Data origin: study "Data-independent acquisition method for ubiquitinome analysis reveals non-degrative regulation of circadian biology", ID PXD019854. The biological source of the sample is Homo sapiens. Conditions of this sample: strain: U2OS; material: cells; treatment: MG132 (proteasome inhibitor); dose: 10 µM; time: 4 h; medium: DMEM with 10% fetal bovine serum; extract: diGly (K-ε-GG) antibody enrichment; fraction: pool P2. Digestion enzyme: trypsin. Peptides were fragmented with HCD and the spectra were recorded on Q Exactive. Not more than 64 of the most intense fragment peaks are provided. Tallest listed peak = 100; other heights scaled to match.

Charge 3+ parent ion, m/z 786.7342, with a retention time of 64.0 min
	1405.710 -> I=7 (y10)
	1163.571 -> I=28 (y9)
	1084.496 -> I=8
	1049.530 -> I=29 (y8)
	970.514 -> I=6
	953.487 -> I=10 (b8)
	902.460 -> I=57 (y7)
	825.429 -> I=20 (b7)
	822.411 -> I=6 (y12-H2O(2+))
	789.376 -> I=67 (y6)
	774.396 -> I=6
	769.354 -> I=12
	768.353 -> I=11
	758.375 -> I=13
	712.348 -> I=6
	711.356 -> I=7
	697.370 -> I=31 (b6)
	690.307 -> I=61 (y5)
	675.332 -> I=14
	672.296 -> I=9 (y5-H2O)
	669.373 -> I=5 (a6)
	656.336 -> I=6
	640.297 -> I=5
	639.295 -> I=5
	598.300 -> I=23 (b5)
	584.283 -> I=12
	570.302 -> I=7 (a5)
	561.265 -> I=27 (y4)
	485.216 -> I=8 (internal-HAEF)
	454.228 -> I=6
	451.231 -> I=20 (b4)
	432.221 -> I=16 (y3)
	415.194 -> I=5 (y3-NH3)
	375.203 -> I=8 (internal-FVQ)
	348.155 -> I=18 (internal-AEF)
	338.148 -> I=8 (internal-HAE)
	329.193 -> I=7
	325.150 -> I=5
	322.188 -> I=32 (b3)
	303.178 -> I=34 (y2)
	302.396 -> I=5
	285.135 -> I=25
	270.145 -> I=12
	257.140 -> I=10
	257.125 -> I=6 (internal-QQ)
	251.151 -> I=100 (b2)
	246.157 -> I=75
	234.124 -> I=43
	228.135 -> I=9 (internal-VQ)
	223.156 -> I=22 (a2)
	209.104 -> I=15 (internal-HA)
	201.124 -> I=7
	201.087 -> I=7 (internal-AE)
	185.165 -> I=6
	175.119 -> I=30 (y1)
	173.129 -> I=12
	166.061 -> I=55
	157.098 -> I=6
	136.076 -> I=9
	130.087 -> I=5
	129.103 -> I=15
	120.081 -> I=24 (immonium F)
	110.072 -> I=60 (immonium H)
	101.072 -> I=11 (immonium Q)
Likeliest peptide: IHAEFVQQK[GG]NFLVEEEQR
Match probability: 0.99
Modified residues: a diglycine remnant of ubiquitin on K9; Molecular formula: C104H160N30O33; Precursor error: +1.8 ppm; Explained intensity: 66%; Bonds covered: 16 of 17; Source protein: E3 ubiquitin-protein ligase TRIM21 (TRIM21, P19474); Location: 178-195; Taxon: Homo sapiens; Measured neutral mass: 2357.181 Da